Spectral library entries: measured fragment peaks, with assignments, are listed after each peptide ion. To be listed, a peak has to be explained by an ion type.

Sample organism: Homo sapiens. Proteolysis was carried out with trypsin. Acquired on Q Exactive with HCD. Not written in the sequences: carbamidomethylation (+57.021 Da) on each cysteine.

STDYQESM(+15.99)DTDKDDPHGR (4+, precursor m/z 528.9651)
101.071 (19.7) (imm. Q)
102.055 (23.7) (imm. E)
110.071 (84.5) (imm. H)
112.087 (8.1) (imm. R-17)
136.075 (100.0) (imm. Y)
161.092 (29.2) (a2)
171.076 (44.7) (b2-18)
175.119 (33.4) (y1)
189.087 (27.1) (b2)
199.071 (3.2) (internal TD-18)
217.081 (10.9) (internal TD)
232.140 (26.9) (y2)
233.629 (11.1) (y4^2+)
235.074 (4.1) (internal SM(+15.99))
235.118 (10.7) (internal PH)
251.102 (61.4) (internal DY-28)
279.097 (4.7) (internal DY)
286.103 (18.3) (b3-18)
292.128 (3.2) (internal YQ)
304.113 (14.4) (b3)
359.155 (3.6) (internal DKD)
369.199 (32.6) (y3)
466.251 (98.0) (y4)
581.277 (8.0) (y5)
696.303 (10.3) (y6)
824.396 (3.2) (y7)
939.423 (3.9) (y8)
1155.489 (2.6) (y10)
Chance of being right: 0.99

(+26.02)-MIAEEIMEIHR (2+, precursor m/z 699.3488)
110.071 (8.1) (imm. H)
130.068 (100.0) (a1)
158.063 (12.4) (b1)
158.092 (2.1) (y1-17)
175.119 (23.3) (y1)
185.126 (1.4) (internal IA)
201.087 (1.6) (internal AE)
243.152 (52.1) (a2)
259.091 (1.4) (internal EE)
271.147 (23.8) (b2)
295.151 (1.8) (y2-17)
312.177 (2.8) (y2)
330.128 (4.4) (internal AEE)
342.184 (7.7) (b3)
425.259 (5.8) (y3)
471.225 (2.5) (b4)
554.300 (4.8) (y4)
600.268 (5.8) (b5)
685.343 (11.3) (y5)
798.423 (10.1) (y6)
927.461 (6.6) (y7)
1056.504 (11.7) (y8)
1109.541 (1.6) (y9-18)
1110.538 (1.9) (y9-18 M+1)
1127.551 (37.4) (y9)
1240.622 (2.0) (y10)
Chance of being right: 0.85